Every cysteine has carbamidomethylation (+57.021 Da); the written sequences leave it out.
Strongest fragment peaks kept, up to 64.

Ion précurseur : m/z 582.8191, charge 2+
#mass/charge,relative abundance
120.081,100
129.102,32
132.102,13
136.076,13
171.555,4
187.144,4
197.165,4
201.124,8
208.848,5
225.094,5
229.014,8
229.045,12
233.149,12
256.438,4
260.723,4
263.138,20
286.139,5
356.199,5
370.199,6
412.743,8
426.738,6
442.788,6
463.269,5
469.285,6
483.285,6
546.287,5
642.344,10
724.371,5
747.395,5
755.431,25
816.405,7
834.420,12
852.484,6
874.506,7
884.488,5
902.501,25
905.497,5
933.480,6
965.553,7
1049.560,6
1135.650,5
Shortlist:
1) KEVGLDLFFP, probability 90%
Theoretical neutral mass: 1163.6227 Da; Mass error: +0.8 ppm; Matched intensity: 46%; Bonds covered: 4 of 9; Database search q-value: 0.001; Protein: Protein-tyrosine kinase 2-beta (PTK2B, Q14289); Position in protein: 206-215; Precursor neutral mass: 1163.624 Da
Peak labels: 120.08 imm(F), 263.14 y2, 286.14 int EVG, 642.34 b6, 755.43 b7, 874.51 a8, 884.49 b8-18, 902.50 b8, 1049.56 b9

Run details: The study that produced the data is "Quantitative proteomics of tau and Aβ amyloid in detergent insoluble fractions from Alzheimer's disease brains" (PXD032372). The sample was sourced from Homo sapiens. Sample conditions: material: frontal cortex; clinical group: Alzheimer's disease. Proteins were cut into peptides with Lys-N. Measured on Orbitrap Eclipse (HCD).